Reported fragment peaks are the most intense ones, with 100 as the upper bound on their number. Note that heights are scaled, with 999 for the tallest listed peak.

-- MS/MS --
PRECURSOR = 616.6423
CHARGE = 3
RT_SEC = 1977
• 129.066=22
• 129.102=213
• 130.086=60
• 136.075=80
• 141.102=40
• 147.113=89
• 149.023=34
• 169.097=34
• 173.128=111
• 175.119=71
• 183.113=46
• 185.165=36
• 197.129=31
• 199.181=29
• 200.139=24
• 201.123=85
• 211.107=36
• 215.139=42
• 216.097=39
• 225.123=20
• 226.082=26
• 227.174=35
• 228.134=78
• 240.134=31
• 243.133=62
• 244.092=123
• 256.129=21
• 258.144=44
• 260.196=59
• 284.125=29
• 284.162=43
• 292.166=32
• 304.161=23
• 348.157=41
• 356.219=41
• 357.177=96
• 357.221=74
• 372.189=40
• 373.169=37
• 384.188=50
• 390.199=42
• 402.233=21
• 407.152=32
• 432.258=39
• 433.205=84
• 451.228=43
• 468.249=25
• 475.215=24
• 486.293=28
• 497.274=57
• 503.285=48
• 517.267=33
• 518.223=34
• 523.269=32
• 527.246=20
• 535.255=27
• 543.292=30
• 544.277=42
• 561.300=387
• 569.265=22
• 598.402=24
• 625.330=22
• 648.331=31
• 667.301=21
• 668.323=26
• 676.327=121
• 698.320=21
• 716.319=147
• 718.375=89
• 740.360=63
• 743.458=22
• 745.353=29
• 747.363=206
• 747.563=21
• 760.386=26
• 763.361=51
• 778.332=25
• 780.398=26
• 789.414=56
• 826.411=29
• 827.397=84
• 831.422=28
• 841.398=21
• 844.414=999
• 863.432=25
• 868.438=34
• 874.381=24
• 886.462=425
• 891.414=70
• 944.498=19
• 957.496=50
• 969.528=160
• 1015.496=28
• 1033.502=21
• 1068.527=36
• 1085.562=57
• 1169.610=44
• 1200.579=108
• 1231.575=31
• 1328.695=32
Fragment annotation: 844.41 (y7) | 561.30 (y4) | 129.10 (y1-H2O) | 747.36 (y6) | 244.09 (int. NE) | 676.33 (y5) | 1200.58 (y10) | 357.18 (b3) | 147.11 (y1) | 827.40 (y7-NH3) | 136.08 (imm. Y) | 228.13 (b2) | 891.41 (b7) | 130.09 (y1-NH3) | 1085.56 (y9) | 763.36 (b6) | 957.50 (y8) | 258.14 (y2-H2O) | 544.28 (y4-NH3) | 141.10 (int. PA-CO) | 372.19 (int. KDQ) | 216.10 (int. NE-CO) | 432.26 (y3) | 211.11 (b2-NH3) | 1068.53 (y9-NH3) | 169.10 (int. PA) | 1328.70 (y11) | 292.17 (int. YK) | 648.33 (b5) | 543.29 (y4-H2O) | 826.41 (y7-H2O) | 745.35 (b6-H2O) | 284.13 (int. PAD) | 535.26 (int. NEYK) | 226.08 (int. NE-H2O) | 863.43 (a7) | 200.14 (a2) | 569.27 (int. PADER)
Peptide call: INEYKDQLPADEREK
ID confidence: 99%
Monoisotopic mass: 1846.9061 Da; Precursor mass error: -0.6 ppm; Share of listed intensity explained: 54%; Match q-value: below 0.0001; Species: Schistosoma mansoni; Measured neutral mass: 1846.905 Da; Order not shown by the fragments: I1-N2, R13-E14

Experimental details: This sample is of Schistosoma mansoni origin. Sample conditions: material: male posterior third (back end); time: adult, 45 days after mouse infection; sex: male. Peptides were generated by digestion with trypsin.